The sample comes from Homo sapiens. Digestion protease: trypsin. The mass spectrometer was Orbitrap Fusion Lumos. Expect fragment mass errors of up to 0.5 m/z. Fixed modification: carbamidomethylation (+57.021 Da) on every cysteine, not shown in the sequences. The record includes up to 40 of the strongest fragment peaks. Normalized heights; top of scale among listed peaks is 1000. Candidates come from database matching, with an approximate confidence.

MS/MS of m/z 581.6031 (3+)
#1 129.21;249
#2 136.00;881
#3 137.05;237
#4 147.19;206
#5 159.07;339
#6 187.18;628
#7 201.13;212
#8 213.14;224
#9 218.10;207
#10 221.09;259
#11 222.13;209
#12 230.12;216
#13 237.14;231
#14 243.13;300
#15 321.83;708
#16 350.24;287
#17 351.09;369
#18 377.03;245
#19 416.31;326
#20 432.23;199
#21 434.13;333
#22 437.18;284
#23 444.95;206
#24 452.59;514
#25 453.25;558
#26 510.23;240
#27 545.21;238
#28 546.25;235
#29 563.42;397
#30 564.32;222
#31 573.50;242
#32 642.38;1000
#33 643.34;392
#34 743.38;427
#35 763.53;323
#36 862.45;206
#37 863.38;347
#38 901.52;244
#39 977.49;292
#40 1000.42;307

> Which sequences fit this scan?
GCSEGHCLVTPEIQR, almost certain

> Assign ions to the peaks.
416.31: y3
545.21: y4
642.38: y5
321.83: y5^2+
743.38: y6
763.53: y13^2+
218.10: b2
434.13: b4
1000.42: b9
643.34: y5 isotope

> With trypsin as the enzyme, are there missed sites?
Missed sites: 0.

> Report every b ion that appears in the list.
b2, b4 and b9.